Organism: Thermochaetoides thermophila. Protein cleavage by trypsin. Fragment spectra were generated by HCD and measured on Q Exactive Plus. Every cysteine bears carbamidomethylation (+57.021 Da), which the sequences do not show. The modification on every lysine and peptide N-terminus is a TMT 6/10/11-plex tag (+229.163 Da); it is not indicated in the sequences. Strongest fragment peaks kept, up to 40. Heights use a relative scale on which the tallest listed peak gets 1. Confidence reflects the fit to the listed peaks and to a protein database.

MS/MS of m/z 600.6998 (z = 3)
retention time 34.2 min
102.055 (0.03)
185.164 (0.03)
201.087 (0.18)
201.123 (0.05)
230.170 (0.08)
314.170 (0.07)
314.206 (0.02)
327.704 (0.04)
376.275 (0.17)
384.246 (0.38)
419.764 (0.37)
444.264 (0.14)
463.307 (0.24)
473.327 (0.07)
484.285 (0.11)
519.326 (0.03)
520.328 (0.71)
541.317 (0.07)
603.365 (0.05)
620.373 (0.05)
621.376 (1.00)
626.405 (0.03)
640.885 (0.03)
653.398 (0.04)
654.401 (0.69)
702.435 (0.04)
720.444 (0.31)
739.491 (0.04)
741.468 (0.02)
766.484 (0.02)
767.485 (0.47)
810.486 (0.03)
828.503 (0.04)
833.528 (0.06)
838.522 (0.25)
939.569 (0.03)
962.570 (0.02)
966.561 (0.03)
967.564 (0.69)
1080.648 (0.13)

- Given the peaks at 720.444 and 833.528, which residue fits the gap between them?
  A difference of 113.084 is observed; it matches leucine or isoleucine (L/I), residue mass 113.084.

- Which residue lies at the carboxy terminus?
  K = lysine.

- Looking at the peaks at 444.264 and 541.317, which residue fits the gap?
  Difference 97.053, in line with proline (P) (residue mass 97.053).

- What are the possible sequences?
  VDPLIAELVTGSK
Probability: 0.99
Other candidates: none

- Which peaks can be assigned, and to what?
  102.055 = immonium E, 201.087 = AE internal, 201.123 = VT internal, 230.170 = intact tag, 314.170 = IAE internal, 314.206 = LVT internal, 376.275 = y1, 444.264 = b2, 463.307 = y2, 520.328 = y3, 541.317 = b3, 603.365 = y4-18, 621.376 = y4, 626.405 = a4, 654.401 = b4, 702.435 = y5-18, 720.444 = y5, 739.491 = a5, 767.485 = b5, 833.528 = y6, 838.522 = b6, 939.569 = a7, 962.570 = y7, 967.564 = b7, 1080.648 = b8

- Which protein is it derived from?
  Ribosomal protein L19 (CTHT_0047080, G0S9T3, Chaetomium thermophilum), residues 2361 to 2373.

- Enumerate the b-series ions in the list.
  b2, b3, b4, b5, b6, b7 and b8.

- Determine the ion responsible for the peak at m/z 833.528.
  That's y6 at m/z 833.528, in other words the last 6 residues (LVTGSK), charge 1+.